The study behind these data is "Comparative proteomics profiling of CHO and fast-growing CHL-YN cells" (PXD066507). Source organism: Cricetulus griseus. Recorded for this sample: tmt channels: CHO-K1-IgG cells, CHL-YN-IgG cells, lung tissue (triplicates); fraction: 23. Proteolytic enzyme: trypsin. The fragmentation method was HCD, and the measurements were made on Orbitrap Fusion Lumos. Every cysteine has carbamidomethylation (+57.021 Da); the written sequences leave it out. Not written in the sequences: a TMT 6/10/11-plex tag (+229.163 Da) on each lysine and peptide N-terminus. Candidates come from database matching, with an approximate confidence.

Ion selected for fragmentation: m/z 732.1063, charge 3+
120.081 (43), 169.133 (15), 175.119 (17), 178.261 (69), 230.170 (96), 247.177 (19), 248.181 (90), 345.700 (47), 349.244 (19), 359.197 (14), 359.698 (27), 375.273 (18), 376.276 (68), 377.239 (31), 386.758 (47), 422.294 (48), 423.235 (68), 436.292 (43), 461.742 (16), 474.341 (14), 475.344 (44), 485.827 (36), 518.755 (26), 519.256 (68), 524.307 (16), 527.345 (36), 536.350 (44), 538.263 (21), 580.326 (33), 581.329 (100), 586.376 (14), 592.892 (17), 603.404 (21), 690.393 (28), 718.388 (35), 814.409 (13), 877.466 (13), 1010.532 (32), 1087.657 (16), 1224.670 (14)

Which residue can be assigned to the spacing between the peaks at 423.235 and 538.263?
The separation is 115.028, consistent with asparagine (N) with deamidation at residue mass 115.027.

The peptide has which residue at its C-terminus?
R (arginine).

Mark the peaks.
m/z 175.12: y1+
m/z 423.24: y3+
m/z 538.26: y4+
m/z 814.41: y6+
m/z 1010.53: y8+
m/z 1224.67: y10+
m/z 386.76: b3++
m/z 436.29: b4++
m/z 485.83: b5++
m/z 536.35: b6++
m/z 592.89: b7++
m/z 527.35: b6-H2O++
m/z 120.08: F immonium
m/z 230.17: whole tag

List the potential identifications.
KANVVTLPVYLN[Deamidated]FTR
Probability correct: 0.99

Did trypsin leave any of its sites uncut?
1, after K1.

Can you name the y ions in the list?
y1, y3, y4, y6, y8 and y10.

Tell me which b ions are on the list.
b3, b4, b5, b6 and b7.